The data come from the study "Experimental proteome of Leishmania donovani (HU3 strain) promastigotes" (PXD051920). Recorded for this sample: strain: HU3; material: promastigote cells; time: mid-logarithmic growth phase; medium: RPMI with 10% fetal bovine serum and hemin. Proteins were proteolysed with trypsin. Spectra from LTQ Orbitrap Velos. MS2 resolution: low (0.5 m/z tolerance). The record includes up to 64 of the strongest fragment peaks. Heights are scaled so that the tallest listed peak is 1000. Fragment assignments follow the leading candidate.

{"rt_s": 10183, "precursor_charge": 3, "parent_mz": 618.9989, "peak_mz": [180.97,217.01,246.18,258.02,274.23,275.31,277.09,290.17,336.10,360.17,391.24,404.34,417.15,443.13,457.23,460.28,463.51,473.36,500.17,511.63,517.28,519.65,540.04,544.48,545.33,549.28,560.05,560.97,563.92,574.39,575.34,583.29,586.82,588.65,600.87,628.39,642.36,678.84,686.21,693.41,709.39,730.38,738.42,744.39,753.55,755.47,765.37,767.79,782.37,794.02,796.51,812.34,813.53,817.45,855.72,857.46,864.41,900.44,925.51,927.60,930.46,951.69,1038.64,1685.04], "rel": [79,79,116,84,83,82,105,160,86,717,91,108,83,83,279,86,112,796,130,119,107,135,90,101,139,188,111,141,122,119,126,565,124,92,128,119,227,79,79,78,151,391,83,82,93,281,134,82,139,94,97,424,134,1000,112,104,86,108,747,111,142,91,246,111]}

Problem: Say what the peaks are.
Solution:
  246.18 y2
  360.17 y3
  180.97 y3^2+
  473.36 y4
  730.38 y6
  817.45 y7
  930.46 y8
  642.36 b6
  755.47 b7
  812.34 b8
  925.51 b9
  463.51 b9^2+
  1038.64 b10
  519.65 b10^2+
  583.29 y5-H2O
  738.42 b7-NH3
  796.51 b15-H2O^2+
  813.53 b8 13C

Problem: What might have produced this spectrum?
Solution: NPFDPALGLLSEQINAR - secure

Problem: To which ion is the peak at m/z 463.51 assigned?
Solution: The ion b9^2+ gives the peak at m/z 463.51; it corresponds to the first 9 residues (NPFDPALGL), charge 2+.

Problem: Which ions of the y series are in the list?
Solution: y2, y3, y4, y6, y7 and y8.

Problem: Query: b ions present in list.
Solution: b6, b7, b8, b9 and b10.